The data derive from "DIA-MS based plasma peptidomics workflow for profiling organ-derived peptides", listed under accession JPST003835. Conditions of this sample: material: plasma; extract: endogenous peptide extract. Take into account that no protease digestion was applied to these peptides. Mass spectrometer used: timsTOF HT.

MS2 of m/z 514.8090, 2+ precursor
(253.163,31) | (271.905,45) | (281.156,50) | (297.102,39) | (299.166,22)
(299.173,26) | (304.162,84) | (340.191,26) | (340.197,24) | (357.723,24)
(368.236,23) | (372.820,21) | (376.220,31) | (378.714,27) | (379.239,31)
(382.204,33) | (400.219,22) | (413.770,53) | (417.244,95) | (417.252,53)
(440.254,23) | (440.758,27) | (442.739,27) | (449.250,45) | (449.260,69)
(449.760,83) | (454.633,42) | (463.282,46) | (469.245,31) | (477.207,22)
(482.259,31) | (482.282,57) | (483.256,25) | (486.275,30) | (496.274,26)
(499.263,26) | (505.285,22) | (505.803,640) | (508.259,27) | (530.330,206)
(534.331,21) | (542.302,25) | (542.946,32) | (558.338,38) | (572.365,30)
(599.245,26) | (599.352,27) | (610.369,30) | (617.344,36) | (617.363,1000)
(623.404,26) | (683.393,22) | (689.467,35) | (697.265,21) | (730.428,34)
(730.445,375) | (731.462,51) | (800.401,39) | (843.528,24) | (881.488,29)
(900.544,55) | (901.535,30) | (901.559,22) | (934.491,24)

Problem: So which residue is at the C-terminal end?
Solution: Leucine or isoleucine (L/I).

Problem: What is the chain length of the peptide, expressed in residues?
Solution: Peptide length = 9 residues.

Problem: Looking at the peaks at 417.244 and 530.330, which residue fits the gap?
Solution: Delta = 113.086; match: leucine or isoleucine (L/I) (residue mass 113.084).

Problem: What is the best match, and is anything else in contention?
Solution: QGLLSIREL (firm, 99%)

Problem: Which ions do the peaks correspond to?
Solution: {"281.156": "b3-H2O", "299.173": "b3", "376.220": "b7-NH3(2+)", "400.219": "y3-NH3", "417.244": "y3", "440.254": "b8-H2O(2+)", "449.260": "b8(2+)", "482.259": "b5-NH3", "505.803": "prec-H2O(2+)", "530.330": "y4", "599.352": "y5-H2O", "617.363": "y5", "730.445": "y6", "843.528": "y7", "900.544": "y8"}

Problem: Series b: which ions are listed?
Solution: b3 and b8.